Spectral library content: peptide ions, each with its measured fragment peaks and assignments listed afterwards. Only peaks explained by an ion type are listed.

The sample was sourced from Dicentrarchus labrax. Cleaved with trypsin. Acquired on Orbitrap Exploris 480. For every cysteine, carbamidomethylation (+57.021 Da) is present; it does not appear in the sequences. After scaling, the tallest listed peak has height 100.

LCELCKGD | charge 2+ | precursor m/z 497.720
- 133.0430=64 C(cam) immonium
- 191.0666=14 y2
- 246.1274=40 a2
- 274.1223=100 b2
- 319.1611=84 y3
- 385.1550=20 b3-H2O
- 402.2167=10 int. LCK
- 403.1646=66 b3
- 432.1718=18 y7-H2O²⁺
- 441.1763=34 y7²⁺
- 479.1911=80 y4
- 531.2622=9 int. ELCK
- 563.1914=14 int. CELC
- 592.2750=57 y5
- 703.3073=44 y6-H2O
- 721.3182=88 y6
- 881.3484=71 y7
Match confidence: 99%

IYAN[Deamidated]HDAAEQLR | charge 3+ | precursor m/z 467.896
- 136.0759=100 Y immonium
- 158.0923=6 y1-NH3
- 175.1192=32 y1
- 225.0989=5 int. N[Deamidated]H-CO
- 242.1507=8 int. QL
- 249.1601=33 a2
- 253.0929=18 int. N[Deamidated]H
- 259.1442=12 b2-H2O
- 324.1299=11 int. AN[Deamidated]H
- 368.1195=5 int. N[Deamidated]HD
- 416.2628=11 y3
- 439.1577=11 int. AN[Deamidated]HD
- 470.2368=44 y8²⁺
- 518.7445=5 y9-H2O²⁺
- 527.7496=24 y9²⁺
- 545.3077=12 y4
- 554.2582=12 y10-H2O²⁺
- 563.2678=34 y10²⁺
- 616.3375=27 y5
- 635.8010=9 y11-H2O²⁺
- 636.2917=7 y11-NH3²⁺
- 644.8007=57 y11²⁺
- 687.3784=43 y6
- 802.4067=56 y7
- 939.4628=10 y8
- 1054.5005=8 y9
Match confidence: 99%

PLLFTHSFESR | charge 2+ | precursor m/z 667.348
- 120.0807=81 F immonium
- 175.1190=16 y1
- 183.1491=87 a2
- 199.1809=5 int. LL-CO
- 211.1440=100 b2
- 227.1761=5 int. LL
- 233.1644=8 int. LF-CO
- 261.1594=5 int. LF
- 262.1511=29 y2
- 324.2281=33 b3
- 381.6798=10 y6²⁺
- 423.1990=4 y7-H2O²⁺
- 432.2034=16 y7²⁺
- 443.3014=6 a4
- 471.2959=7 b4
- 505.7384=12 y8²⁺
- 538.2620=9 y4
- 553.2729=9 y9-H2O²⁺
- 562.2791=25 y9²⁺
- 618.8222=13 y10²⁺
- 625.2940=35 y5
- 658.3477=9 precursor-H2O²⁺
- 745.3258=4 y6-NH3
- 762.3525=51 y6
- 845.3959=6 y7-H2O
- 846.3817=4 y7-NH3
- 863.4006=70 y7
- 992.4568=7 y8-H2O
- 1010.4693=81 y8
- 1123.5529=54 y9
- 1236.6342=14 y10
Match confidence: 99%

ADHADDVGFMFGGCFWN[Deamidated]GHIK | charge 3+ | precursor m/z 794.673
- 120.0808=100 F immonium
- 129.1022=29 y1-H2O
- 130.0862=7 y1-NH3
- 133.0431=8 C(cam) immonium
- 147.1128=12 y1
- 159.0766=6 a2
- 159.0921=14 W immonium
- 187.0706=5 b2
- 260.1965=5 y2
- 310.1138=4 int. N[Deamidated]GH
- 324.1325=4 b3
- 454.2800=11 y4
- 569.3041=19 y5
- 625.2211=8 b6
- 662.3044=4 y11²⁺
- 724.2889=9 b7
- 755.3829=17 y6
- 781.3093=25 b8
- 902.4507=12 y7
- 928.3791=34 b9
- 1059.4185=16 b10
- 1062.4863=6 y8
- 1119.5017=10 y9
- 1176.5273=20 y10
- 1323.5923=11 y11
Match confidence: 99%